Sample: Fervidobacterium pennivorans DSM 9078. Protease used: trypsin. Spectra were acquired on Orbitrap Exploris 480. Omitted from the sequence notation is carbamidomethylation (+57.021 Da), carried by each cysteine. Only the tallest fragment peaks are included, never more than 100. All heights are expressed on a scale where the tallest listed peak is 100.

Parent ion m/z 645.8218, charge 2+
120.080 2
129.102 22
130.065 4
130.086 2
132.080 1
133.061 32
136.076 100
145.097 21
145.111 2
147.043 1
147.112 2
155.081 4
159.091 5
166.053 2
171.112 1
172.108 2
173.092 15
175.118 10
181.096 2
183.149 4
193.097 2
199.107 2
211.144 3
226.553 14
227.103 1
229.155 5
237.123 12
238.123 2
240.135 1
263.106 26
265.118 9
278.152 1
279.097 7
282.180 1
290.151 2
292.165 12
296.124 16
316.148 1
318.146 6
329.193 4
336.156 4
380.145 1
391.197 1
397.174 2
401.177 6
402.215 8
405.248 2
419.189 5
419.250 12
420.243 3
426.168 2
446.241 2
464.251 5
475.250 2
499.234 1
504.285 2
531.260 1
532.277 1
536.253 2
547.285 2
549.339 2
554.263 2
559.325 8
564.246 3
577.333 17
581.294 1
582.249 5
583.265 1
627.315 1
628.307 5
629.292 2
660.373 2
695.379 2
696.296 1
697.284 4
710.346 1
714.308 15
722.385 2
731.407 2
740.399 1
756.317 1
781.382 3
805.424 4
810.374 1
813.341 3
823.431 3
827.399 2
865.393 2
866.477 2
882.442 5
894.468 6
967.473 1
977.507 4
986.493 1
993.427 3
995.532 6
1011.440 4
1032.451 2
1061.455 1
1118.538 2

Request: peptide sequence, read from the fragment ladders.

The precursor ion at m/z 645.8218 carries charge 2+, so its neutral mass is 1289.629 Da.

The y-ion series, read from the C-terminus, with a start of 19.018 (water plus a proton):
y1 133.061: +114.043 = N
y2 296.124: +163.063 = Y
y3 397.174: +101.050 = T
y ion 714.308: +317.134 = possibly M + W
y ion 827.399: +113.091 = L/I
y ion 1118.538: +291.139 = possibly K + Y, or Q + Y
Taking the last y ion from MH+ leaves 172.10 = possibly A + T

For the b series, read from the N-terminus and start from a proton (1.007):
b2 173.092: +172.085 = possibly A + T
b3 336.156: +163.064 = Y
b4 464.251: +128.095 = K
b5 577.333: +113.082 = L/I
b7 731.407: +154.074 = possibly G + P
b8 894.468: +163.061 = Y
MH+ minus water minus the last b ion: 378.16 = a stretch of undetermined residues

Result: <gap 172.085>YKL<gap 154.074>YTYN, incomplete where a mass is shown. Any L could be I.

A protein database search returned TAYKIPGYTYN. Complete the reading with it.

Gap 172.085 -> TA (172.085)
Gap 154.074 -> PG (154.074)
Peptide mass: 1289.629 Da (calculated).

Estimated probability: 99%
Annotation: 136.08 Imm-Y; 133.06 y1; 145.10 a2; 577.33 b5; 296.12 y2; 173.09 b2; 714.31 y6; 237.12 YT-CO internal; 292.17 YK internal; 265.12 YT internal; 559.33 b5-H2O; 279.10 y2-NH3; 318.15 b3-H2O; 894.47 b8; 464.25 b4; 336.16 b3; 977.51 b9-H2O; 183.15 IP-CO internal; 697.28 y6-NH3; 155.08 b2-H2O; 211.14 IP internal; 405.25 YKI internal; 549.34 a5; 446.24 b4-H2O; 731.41 b7; 1118.54 y9; 827.40 y7; 397.17 y3; 866.48 a8; 810.37 y7-NH3; 696.30 y6-H2O; 380.15 y3-NH3